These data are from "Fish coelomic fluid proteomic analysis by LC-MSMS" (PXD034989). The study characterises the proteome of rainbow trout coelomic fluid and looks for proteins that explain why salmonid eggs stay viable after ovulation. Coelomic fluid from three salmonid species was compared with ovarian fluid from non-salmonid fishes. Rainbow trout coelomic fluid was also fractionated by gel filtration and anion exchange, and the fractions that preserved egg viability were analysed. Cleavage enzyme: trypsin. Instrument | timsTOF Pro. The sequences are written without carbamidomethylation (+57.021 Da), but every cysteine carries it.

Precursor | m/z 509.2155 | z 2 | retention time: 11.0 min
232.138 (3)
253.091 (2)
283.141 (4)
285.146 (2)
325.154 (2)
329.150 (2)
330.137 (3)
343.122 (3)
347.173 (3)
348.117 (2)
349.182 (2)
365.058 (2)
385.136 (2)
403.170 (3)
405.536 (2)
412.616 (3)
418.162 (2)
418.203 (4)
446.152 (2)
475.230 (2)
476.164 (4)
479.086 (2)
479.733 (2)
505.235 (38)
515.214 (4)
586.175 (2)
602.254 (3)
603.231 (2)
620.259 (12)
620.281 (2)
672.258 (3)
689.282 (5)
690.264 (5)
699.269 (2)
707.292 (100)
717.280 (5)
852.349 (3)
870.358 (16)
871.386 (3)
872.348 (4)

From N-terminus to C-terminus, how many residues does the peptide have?
9 residues long.

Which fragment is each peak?
232.138 → y2 +GR
347.173 → y3 +D
418.203 → y4 +A
505.235 → y5 +S
620.259 → y6 +D
707.292 → y7 +S
870.358 → y8 +Y
329.150 → y3-H2O
330.137 → y3-NH3
602.254 → y6-H2O
603.231 → y6-NH3
689.282 → y7-H2O
690.264 → y7-NH3
852.349 → y8-H2O
283.141 → a2

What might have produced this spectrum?
1. FYSDSADGR | 0.99

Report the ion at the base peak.
m/z 707.292 is assigned as y7, that is, the last 7 residues (SDSADGR), charge 1+.

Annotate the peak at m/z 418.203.
m/z 418.203: y4, the last 4 residues (ADGR), charge 1+.

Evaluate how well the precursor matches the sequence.
A theoretical m/z of 509.2172 puts the error at -3.4 ppm.